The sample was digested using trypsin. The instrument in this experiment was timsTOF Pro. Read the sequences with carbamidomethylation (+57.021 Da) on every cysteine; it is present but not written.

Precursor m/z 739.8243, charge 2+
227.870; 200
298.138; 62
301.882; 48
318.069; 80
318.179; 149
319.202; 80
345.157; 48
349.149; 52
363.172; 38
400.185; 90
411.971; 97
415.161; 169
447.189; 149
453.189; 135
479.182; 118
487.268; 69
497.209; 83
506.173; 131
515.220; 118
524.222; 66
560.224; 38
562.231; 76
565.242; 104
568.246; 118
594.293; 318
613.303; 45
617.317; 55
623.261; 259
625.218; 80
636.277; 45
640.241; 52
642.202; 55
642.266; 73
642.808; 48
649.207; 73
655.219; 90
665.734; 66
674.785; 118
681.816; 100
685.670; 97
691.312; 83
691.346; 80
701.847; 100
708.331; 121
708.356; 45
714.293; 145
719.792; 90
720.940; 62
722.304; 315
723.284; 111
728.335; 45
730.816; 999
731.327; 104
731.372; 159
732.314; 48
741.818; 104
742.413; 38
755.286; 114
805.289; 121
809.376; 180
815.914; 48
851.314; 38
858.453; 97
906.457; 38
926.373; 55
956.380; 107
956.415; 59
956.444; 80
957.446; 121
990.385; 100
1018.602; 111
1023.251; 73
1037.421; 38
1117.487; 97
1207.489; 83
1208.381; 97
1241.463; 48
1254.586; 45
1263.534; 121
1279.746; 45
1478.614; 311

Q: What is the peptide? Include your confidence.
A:
- QSFCFTNFENGK, very strong

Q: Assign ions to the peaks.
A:
318.179: y3
345.157: b3-H2O
363.172: b3
506.173: b4-NH3
594.293: y5
623.261: y10-H2O^2
691.312: y6-NH3
708.331: y6
730.816: prec-H2O^2
809.376: y7
956.444: y8
1263.534: y10

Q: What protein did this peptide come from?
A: Fibrillin-2 (Fbn2, Q61555), residues 2094 to 2105.

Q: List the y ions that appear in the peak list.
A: y3, y5, y6, y7, y8 and y10.

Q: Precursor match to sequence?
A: Referenced to the computed m/z of 739.8221, the error is +3.0 ppm.